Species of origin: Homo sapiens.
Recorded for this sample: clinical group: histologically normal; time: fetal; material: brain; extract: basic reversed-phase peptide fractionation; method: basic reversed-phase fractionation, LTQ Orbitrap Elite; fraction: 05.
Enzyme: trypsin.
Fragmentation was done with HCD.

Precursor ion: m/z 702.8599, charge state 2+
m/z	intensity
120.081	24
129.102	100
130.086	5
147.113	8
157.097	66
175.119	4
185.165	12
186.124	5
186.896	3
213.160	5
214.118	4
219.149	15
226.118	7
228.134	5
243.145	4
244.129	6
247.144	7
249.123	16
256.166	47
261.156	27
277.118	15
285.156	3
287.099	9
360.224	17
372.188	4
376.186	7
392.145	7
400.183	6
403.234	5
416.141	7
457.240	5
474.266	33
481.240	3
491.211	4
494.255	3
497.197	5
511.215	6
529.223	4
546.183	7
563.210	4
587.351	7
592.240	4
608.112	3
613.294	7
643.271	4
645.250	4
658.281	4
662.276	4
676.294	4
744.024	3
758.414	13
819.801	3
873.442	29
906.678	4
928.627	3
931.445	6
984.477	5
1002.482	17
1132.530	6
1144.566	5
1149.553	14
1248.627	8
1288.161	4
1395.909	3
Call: [Carbamyl]-IVFEDGNINVNK (very strong)
Modified residues: carbamylation on the N-terminus
Elemental formula: C61H97N17O21
Monoisotopic mass: 1403.7045 Da
Error: +0.5 ppm
Matched intensity: 83%
Source protein: Dihydropyrimidinase-related protein 1 (CRMP1, Q14194)
Protein positions: 452-463
Order not shown by the fragments: G6-N7
What each peak is:
129.102: a1
157.097: b1
256.166: b2
474.266: y4
873.442: y8
261.156: y2
120.081: Imm-F
1002.482: y9
360.224: y3
249.123: FE-CO internal
277.118: FE internal
219.149: VF-CO internal
1149.553: y10
758.414: y7
287.099: DGN internal
1248.627: y11
147.113: y1
247.144: VF internal
587.351: y5
416.141: EDGN internal
392.145: FED internal
376.186: VFE internal
244.129: y2-NH3
931.445: b8
1132.530: y10-NH3
400.183: DGNI internal
1144.566: b10
984.477: y9-H2O
403.234: b3
228.134: NI internal
457.240: y4-NH3
186.124: NV-CO internal
130.086: y1-NH3
491.211: VFED internal
243.145: y2-H2O
214.118: NV internal
285.156: GNI internal